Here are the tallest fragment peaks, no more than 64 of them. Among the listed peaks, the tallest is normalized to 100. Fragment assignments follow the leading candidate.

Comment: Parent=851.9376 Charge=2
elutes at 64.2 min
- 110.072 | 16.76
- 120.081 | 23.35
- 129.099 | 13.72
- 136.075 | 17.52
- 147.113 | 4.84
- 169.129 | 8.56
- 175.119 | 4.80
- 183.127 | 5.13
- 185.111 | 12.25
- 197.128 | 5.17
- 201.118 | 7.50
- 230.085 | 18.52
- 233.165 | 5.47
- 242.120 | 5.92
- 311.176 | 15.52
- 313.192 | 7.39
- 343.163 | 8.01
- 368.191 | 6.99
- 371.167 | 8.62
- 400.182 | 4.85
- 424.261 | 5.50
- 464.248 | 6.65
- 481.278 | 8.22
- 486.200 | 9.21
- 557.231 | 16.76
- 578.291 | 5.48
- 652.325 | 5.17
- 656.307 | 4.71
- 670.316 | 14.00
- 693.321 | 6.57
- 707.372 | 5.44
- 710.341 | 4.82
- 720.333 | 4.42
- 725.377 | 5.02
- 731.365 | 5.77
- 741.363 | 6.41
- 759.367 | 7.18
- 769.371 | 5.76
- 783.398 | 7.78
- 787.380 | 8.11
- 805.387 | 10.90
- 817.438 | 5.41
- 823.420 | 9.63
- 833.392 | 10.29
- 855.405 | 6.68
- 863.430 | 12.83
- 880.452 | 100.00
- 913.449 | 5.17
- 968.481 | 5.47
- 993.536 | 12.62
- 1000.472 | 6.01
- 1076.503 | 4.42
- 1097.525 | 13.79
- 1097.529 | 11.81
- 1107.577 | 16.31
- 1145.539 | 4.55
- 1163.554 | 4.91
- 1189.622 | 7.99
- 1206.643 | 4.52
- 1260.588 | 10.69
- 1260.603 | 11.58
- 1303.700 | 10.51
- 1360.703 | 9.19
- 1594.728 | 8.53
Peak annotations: 371.167 (y3 +TNH), 557.231 (y5 +AD), 670.316 (y6 +I), 783.398 (y7 +L), 880.452 (y8 +P), 993.536 (y9 +I), 1107.577 (y10 +N), 1206.643 (y11 +V), 1303.700 (y12 +P), 343.163 (b4), 400.182 (b5 +G), 710.341 (b8 +PVN), 863.430 (y8-NH3), 1189.622 (y11-NH3), 578.291 (b7-H2O), 693.321 (b8-NH3), 197.128 (internal PV), 368.191 (internal GPVN), 110.072 (immonium H)
Possible identities:
  DGGLGPVNIPLIADTNH: near certain, 99%
PTMs: none; Error: -4.7 ppm; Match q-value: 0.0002; Precursor neutral mass: 1701.861 Da

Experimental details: The sample was digested using trypsin.